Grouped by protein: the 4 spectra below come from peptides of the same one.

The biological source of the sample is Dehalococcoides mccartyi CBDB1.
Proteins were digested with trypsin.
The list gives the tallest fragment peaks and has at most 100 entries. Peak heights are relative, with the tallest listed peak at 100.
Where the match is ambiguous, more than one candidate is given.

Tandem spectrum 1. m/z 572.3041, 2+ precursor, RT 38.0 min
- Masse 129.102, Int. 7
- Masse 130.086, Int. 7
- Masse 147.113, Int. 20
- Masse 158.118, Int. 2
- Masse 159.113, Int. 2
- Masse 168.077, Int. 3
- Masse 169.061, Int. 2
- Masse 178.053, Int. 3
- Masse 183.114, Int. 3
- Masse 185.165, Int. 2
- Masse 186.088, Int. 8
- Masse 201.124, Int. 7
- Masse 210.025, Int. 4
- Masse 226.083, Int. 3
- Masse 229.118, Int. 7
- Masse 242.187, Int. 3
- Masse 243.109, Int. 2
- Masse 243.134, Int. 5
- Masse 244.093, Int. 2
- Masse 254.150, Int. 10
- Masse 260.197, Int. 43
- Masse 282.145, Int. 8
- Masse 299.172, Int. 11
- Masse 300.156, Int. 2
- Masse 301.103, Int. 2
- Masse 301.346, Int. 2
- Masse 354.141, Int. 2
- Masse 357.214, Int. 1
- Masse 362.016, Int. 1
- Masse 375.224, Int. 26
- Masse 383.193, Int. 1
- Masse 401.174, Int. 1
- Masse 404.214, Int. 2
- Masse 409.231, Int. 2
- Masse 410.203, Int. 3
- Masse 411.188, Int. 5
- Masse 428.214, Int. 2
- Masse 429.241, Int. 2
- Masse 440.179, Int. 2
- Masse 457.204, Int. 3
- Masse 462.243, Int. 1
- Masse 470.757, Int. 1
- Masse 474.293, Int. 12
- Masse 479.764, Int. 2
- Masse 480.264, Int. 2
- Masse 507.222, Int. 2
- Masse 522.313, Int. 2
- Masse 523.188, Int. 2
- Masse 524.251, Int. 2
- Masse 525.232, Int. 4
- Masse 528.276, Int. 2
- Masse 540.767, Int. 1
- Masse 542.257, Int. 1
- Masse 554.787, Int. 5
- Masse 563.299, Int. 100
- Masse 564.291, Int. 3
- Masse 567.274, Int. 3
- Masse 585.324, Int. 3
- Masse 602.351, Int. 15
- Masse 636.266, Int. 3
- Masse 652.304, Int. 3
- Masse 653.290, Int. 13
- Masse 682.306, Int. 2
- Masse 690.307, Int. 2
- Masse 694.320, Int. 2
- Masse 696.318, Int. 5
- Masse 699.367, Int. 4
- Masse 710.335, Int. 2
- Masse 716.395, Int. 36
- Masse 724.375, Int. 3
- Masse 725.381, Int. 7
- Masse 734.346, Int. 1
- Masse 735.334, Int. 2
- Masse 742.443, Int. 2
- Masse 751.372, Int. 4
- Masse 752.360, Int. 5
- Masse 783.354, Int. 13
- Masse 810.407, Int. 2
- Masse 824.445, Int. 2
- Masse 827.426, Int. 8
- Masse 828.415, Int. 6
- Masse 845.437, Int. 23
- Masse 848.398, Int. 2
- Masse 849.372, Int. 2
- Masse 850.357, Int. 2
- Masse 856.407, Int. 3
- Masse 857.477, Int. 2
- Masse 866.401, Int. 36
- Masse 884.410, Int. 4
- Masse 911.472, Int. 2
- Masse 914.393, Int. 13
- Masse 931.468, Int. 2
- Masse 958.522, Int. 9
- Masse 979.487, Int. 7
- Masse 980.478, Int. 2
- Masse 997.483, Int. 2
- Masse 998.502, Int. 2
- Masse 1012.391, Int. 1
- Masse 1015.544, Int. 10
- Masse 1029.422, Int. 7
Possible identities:
1. QGLENQVDIK [0.99]
Matched peaks: 129.102 [y1-H2O] | 130.086 [y1-NH3] | 147.113 [y1] | 168.077 [b2-H2O] | 169.061 [b2-NH3] | 186.088 [b2] | 201.124 [internal DI-CO] | 226.083 [internal EN-H2O] | 229.118 [internal DI] | 242.187 [y2-H2O] | 243.109 [internal NQ] | 243.134 [internal LE] | 244.093 [internal EN] | 260.197 [y2] | 282.145 [b3-NH3] | 299.172 [b3] | 300.156 [internal GLE] | 357.214 [y3-H2O] | 375.224 [y3] | 410.203 [b4-H2O] | 411.188 [b4-NH3] | 428.214 [b4] | 457.204 [internal NQVD] | 470.757 [y8-H2O++] | 474.293 [y4] | 479.764 [y8++] | 480.264 [y8++ isotope] | 524.251 [b5-H2O] | 525.232 [b5-NH3] | 542.257 [b5] | 563.299 [parent-H2O++] | 585.324 [y5-NH3] | 602.351 [y5] | 652.304 [b6-H2O] | 653.290 [b6-NH3] | 699.367 [y6-NH3] | 716.395 [y6] | 751.372 [b7-H2O] | 752.360 [b7-NH3] | 827.426 [y7-H2O] | 828.415 [y7-NH3] | 845.437 [y7] | 866.401 [b8-H2O] | 884.410 [b8] | 958.522 [y8] | 979.487 [b9-H2O] | 980.478 [b9-NH3] | 1015.544 [y9]

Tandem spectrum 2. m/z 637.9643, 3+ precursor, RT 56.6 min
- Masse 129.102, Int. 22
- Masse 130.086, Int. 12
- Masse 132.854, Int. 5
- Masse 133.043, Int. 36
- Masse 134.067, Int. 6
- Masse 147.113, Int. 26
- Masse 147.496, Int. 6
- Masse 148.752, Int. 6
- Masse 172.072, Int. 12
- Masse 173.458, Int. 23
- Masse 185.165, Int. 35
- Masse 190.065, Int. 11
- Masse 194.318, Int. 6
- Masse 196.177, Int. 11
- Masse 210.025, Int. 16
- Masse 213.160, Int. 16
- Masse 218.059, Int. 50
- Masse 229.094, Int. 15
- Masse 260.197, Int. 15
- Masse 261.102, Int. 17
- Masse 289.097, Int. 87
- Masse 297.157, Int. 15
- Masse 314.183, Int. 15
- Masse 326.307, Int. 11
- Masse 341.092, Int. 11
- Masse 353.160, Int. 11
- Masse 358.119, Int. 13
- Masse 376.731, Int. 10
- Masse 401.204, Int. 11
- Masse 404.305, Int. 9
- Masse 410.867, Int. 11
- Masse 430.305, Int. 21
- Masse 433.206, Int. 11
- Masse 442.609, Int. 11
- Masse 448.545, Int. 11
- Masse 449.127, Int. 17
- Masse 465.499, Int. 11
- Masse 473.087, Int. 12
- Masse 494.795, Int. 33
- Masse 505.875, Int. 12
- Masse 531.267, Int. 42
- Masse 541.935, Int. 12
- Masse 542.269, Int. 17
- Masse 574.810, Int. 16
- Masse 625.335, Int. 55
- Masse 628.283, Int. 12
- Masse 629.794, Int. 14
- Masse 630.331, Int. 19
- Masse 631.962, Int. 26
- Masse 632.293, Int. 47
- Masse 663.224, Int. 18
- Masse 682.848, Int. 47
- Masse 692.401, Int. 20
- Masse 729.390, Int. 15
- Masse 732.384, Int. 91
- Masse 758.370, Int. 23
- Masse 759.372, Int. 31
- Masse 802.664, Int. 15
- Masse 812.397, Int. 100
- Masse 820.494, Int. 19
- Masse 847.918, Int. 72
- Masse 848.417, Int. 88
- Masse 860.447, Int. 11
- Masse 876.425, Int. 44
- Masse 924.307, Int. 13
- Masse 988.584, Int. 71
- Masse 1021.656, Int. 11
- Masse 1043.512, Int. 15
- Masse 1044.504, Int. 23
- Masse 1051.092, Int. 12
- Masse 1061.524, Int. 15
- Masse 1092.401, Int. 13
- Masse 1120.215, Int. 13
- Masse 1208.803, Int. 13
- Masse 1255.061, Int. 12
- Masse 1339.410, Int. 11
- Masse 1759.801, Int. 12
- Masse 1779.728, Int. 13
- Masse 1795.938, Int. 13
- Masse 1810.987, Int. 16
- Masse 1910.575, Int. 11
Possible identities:
1. C[Carbamidomethyl]GAC[Carbamidomethyl]VDTC[Carbamidomethyl]PAKFDAVIK [0.99]
Matched peaks: 129.102 [y1-H2O] | 130.086 [y1-NH3] | 133.043 [a1] | 147.113 [y1] | 185.165 [internal VI-CO] | 190.065 [a2] | 213.160 [internal VI] | 218.059 [b2] | 260.197 [y2] | 261.102 [a3] | 289.097 [b3] | 430.305 [y4] | 433.206 [internal FDAV] | 449.127 [b4] | 494.795 [y9++] | 541.935 [y14+++] | 542.269 [y14+++ isotope] | 574.810 [y10++] | 625.335 [y11++] | 631.962 [parent-H2O+++] | 632.293 [parent-NH3+++] | 663.224 [b6] | 682.848 [y12++] | 692.401 [y6] | 732.384 [y13++] | 812.397 [y14++] | 820.494 [y7] | 847.918 [y15++] | 848.417 [y15++ isotope] | 876.425 [y16++] | 924.307 [b8] | 988.584 [y9] | 1092.401 [b10]

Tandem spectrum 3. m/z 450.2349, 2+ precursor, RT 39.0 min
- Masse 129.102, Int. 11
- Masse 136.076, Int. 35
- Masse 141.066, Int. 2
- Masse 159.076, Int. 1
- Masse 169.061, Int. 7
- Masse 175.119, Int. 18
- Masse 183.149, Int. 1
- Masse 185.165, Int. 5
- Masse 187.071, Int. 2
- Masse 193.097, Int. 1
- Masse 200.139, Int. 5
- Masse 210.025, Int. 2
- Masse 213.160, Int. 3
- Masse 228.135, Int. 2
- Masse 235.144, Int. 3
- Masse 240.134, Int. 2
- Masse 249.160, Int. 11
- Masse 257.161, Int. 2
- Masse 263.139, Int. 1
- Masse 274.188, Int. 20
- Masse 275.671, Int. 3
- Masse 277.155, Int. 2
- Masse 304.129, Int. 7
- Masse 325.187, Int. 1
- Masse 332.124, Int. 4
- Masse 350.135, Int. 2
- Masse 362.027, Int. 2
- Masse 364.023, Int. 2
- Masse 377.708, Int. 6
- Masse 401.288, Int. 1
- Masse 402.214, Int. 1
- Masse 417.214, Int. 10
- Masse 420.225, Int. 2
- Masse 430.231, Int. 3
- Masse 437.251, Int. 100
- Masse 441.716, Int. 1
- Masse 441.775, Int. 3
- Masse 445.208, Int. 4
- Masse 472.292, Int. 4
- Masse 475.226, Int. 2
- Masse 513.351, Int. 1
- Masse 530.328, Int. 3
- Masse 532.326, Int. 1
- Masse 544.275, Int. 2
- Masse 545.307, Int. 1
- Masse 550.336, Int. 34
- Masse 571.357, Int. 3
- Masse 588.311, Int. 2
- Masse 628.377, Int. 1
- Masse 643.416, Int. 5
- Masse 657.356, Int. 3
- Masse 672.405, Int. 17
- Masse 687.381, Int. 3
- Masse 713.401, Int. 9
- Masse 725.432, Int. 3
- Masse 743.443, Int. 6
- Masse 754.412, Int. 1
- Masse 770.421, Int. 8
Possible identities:
1. EGYIYVR [0.99]
Matched peaks: 136.076 [imm(Y)] | 159.076 [a2] | 169.061 [b2-H2O] | 175.119 [y1] | 187.071 [b2] | 235.144 [internal YV-CO] | 249.160 [internal YI-CO] | 257.161 [y2-NH3] | 263.139 [internal YV] | 274.188 [y2] | 275.671 [y4++] | 277.155 [internal YI] | 332.124 [b3-H2O] | 350.135 [b3] | 420.225 [y3-NH3] | 437.251 [y3] | 445.208 [b4-H2O] | 532.326 [y4-H2O] | 550.336 [y4] | 713.401 [y5] | 770.421 [y6]

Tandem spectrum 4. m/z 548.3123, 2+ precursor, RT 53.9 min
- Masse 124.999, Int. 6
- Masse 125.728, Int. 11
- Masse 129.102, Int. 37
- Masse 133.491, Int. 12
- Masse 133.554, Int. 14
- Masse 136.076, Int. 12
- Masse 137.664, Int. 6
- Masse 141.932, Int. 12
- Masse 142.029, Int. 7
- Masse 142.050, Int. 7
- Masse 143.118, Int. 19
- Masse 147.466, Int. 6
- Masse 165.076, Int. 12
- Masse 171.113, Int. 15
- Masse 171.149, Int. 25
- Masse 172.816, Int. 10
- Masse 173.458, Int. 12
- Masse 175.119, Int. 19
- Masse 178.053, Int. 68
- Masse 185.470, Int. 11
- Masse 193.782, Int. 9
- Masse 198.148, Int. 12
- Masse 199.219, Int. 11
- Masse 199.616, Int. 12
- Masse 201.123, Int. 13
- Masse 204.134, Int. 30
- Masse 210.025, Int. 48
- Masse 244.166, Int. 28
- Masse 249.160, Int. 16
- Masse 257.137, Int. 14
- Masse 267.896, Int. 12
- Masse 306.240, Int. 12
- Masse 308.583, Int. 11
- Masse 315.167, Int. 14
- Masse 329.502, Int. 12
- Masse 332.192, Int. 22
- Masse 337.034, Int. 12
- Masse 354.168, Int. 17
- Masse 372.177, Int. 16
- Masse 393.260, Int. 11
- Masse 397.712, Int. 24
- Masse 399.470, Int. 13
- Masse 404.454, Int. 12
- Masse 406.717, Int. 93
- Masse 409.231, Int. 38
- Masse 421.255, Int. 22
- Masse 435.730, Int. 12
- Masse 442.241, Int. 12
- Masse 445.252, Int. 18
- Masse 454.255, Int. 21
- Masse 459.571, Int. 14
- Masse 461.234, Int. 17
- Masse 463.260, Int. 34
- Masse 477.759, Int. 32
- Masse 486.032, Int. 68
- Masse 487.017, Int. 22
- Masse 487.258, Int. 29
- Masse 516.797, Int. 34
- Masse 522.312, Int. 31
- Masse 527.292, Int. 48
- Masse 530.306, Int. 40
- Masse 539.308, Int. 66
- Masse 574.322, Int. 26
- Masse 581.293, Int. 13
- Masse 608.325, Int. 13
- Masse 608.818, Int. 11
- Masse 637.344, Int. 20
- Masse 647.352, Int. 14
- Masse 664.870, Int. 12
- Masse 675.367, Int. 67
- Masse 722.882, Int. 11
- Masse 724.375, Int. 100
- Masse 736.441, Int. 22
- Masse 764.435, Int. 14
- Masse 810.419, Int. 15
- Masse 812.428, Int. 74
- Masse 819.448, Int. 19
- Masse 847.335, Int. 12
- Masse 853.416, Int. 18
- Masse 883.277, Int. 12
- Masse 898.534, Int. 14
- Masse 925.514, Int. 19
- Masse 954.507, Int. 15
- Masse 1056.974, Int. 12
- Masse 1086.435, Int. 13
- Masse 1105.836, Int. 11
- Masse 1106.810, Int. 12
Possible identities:
1. GLIHTIEQGK [0.99]
Matched peaks: 129.102 [y1-H2O] | 143.118 [a2] | 171.113 [b2] | 204.134 [y2] | 315.167 [y3-NH3] | 332.192 [y3] | 393.260 [a4] | 397.712 [y7-H2O++] | 406.717 [y7++] | 421.255 [b4] | 454.255 [y8-H2O++] | 461.234 [y4] | 463.260 [y8++] | 522.312 [b5] | 539.308 [parent-H2O++] | 574.322 [y5] | 675.367 [y6] | 736.441 [a7] | 764.435 [b7] | 812.428 [y7] | 925.514 [y8]

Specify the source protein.
Hydrogenase subunit HymB (cbdbA846, A0A916KMF7).

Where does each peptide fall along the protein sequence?
QGLENQVDIK (55-64), EGYIYVR (251-257), GLIHTIEQGK (589-598), CGACVDTCPAKFDAVIK (602-618).

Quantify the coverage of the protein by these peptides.
Residues covered: 44; residues in the protein: 640; coverage: 7%.